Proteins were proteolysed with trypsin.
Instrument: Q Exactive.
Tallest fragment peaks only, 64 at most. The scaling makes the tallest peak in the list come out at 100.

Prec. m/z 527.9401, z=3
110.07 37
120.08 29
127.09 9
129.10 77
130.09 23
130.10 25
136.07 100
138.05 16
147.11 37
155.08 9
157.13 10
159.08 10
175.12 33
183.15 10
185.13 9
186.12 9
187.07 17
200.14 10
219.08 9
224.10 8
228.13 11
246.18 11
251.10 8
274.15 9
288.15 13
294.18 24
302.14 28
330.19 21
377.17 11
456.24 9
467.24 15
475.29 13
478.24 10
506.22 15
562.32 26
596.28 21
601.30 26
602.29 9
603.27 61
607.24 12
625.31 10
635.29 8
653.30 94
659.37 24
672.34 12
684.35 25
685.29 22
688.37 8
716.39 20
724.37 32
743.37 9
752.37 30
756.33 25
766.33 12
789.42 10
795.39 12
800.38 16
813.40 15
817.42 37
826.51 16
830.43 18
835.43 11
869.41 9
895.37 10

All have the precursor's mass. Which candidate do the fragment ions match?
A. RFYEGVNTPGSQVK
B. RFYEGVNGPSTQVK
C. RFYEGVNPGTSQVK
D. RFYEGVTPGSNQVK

B, that is, RFYEGVNGPSTQVK.

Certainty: confident
Annotated peaks: y1 at 147.11, y2 at 246.18, y4 at 475.29, y5 at 562.32, y6 at 659.37, y6^2+ at 330.19, y7 at 716.39, y8 at 830.43, b3 at 467.24, b4 at 596.28, b5 at 653.30, b6 at 752.37, y1-18 at 129.10, y1-17 at 130.09, y8-17 at 813.40, b5-18 at 635.29, a5 at 625.31, a6 at 724.37, imm. F at 120.08, imm. Y at 136.07